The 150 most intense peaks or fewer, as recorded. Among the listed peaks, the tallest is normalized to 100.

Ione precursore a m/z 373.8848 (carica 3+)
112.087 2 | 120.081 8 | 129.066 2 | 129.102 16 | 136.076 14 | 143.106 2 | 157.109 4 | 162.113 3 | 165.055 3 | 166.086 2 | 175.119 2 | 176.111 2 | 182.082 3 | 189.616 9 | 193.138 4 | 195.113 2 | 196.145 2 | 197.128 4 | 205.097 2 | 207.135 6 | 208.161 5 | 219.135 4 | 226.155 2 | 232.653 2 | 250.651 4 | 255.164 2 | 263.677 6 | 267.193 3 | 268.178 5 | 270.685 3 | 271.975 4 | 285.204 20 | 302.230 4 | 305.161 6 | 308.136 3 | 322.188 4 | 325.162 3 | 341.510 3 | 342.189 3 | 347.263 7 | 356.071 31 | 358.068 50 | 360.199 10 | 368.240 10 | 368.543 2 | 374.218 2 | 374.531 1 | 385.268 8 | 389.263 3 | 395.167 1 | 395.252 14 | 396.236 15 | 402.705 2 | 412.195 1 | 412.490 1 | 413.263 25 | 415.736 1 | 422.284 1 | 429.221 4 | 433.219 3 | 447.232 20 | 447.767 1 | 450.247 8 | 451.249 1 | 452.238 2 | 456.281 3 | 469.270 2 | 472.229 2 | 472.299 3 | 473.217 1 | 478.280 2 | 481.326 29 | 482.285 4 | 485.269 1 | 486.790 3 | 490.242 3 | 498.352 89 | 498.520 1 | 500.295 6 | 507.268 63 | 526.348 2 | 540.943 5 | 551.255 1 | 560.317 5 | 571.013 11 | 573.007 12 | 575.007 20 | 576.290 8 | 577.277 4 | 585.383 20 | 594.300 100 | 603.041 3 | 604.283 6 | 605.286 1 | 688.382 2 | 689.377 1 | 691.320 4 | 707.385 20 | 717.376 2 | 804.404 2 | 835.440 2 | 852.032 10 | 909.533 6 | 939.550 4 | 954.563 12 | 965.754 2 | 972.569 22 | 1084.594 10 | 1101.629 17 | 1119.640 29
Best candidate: RKQLSGQRF
Confidence: confident, 99%
Modifications: none | Theoretical neutral mass: 1118.6309 Da | Precursor mass error: +1.5 ppm | Explained intensity: 51% | Bond coverage: 7 of 8 | Protein match: Four and a half LIM domains protein 2 (FHL2, Q14192) | Location: 192-200 | Neutral mass: 1118.633 Da | Residues the ladder does not order: R1-K2
Fragment annotation: 166.086 [y1 +F] | 322.188 [y2 +R] | 450.247 [y3 +Q] | 507.268 [y4 +G] | 594.300 [y5 +S] | 707.385 [y6 +L] | 835.440 [y7 +Q] | 285.204 [b2 +RK] | 143.106 [b2^2+] | 413.263 [b3 +Q] | 207.135 [b3^2+] | 526.348 [b4 +L] | 263.677 [b4^2+] | 954.563 [b8] | 305.161 [y2-17] | 433.219 [y3-17] | 490.242 [y4-17] | 576.290 [y5-18] | 577.277 [y5-17] | 689.377 [y6-18] | 267.193 [b2-18] | 268.178 [b2-17] | 395.252 [b3-18] | 396.236 [b3-17] | 255.164 [b4-17^2+] | 469.270 [b8-17^2+] | 385.268 [a3] | 498.352 [a4] | 1119.640 [p] | 342.189 [GQR internal] | 429.221 [SGQR internal] | 112.087 [R-17 immonium] | 120.081 [F immonium] | 451.249 [y3 iso1]

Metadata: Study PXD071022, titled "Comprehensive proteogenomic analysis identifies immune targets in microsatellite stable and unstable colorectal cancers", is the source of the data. The sample originates from Homo sapiens. Experimental condition: material: primary tumor tissue (colon); clinical group: colorectal adenocarcinoma; extract: HLA class I peptides (W6/32 immunoprecipitation). Proteolytic digestion was not part of the sample preparation. What were the spectra measured on? Orbitrap Ascend.